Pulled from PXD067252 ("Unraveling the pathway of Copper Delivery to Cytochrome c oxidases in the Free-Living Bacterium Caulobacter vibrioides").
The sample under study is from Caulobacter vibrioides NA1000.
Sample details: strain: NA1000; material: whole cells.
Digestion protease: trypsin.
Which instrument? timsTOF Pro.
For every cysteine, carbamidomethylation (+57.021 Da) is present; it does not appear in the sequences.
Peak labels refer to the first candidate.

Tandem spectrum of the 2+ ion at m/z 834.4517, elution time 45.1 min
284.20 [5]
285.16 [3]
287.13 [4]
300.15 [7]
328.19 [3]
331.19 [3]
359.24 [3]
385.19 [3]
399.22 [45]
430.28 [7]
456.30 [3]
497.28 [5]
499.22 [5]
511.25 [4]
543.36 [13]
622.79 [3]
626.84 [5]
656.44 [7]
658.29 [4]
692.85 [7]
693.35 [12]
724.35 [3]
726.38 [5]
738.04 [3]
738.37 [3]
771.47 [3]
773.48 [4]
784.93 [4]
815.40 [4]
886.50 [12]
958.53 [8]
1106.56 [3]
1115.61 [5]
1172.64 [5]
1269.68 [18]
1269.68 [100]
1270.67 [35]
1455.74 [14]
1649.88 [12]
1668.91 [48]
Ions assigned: 359.24 is y3, 430.28 is y4, 543.36 is y5, 656.44 is y6, 771.47 is y7, 886.50 is y8, 1115.61 is y11, 1172.64 is y12, 1269.68 is y13, 692.85 is y14(2+), 1455.74 is y15, 784.93 is y16(2+), 284.20 is b3, 399.22 is b4, 626.84 is y13-17(2+), 693.35 is b8-18, 287.13 is internal GGTA, 300.15 is internal LAD, 499.22 is internal PGGTAD, 1270.67 is y13 isotope
Top candidate: VLADPGGTADDILAALR (confident, 99%)
Elemental formula: C72H122N20O25 | Calculated mass: 1666.8890 Da | Precursor mass error: -0.1 ppm | Share of listed intensity explained: 68% | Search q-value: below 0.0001 | From protein: Very-short-patch-repair endonuclease (CCNA_00426, A0A0H3C4M6) | Protein positions: 93-109 | Taxon: Caulobacter vibrioides | Precursor neutral mass: 1666.889 Da | Order not shown by the fragments: G7-A9, A15-R17